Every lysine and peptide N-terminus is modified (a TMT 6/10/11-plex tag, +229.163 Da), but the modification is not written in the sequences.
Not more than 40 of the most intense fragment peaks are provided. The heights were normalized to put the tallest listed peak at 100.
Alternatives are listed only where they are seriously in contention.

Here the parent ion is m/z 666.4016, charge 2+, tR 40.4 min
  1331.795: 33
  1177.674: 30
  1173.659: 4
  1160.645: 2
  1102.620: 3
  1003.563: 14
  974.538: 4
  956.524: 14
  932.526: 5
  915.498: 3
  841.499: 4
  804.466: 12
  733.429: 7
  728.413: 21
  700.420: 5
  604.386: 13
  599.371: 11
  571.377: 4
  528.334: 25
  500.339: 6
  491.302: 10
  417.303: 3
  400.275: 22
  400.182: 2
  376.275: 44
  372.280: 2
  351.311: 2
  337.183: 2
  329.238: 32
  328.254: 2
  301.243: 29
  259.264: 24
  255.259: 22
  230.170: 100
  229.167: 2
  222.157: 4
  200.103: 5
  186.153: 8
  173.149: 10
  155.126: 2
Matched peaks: 376.275 y1 +K, 491.302 y2 +D, 604.386 y3 +L, 733.429 y4 +E, 804.466 y5 +A, 932.526 y6 +Q, 1003.563 y7 +A, 329.238 b1 +V, 400.275 b2 +A, 528.334 b3 +Q, 599.371 b4 +A, 728.413 b5 +E, 841.499 b6 +L, 956.524 b7 +D, 915.498 y6-NH3, 301.243 a1, 372.280 a2, 500.339 a3, 571.377 a4, 700.420 a5, 1331.795 precursor, 200.103 int AQ, 400.182 int AQAE, 230.170 tag ion
Call: VAQAELDK (prob. 99%)
PTMs: only the fixed ones; Monoisotopic mass: 1330.7862 Da; Backbone bonds with an ion: 7 of 7; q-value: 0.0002

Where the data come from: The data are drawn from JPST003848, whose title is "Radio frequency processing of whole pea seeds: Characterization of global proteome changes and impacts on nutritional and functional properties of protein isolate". organism=Lathyrus oleraceus subsp. oleraceus. Experimental condition: material: seed protein isolate. The peptides come from proteins digested with trypsin. Tandem mass spectra were obtained on Q Exactive.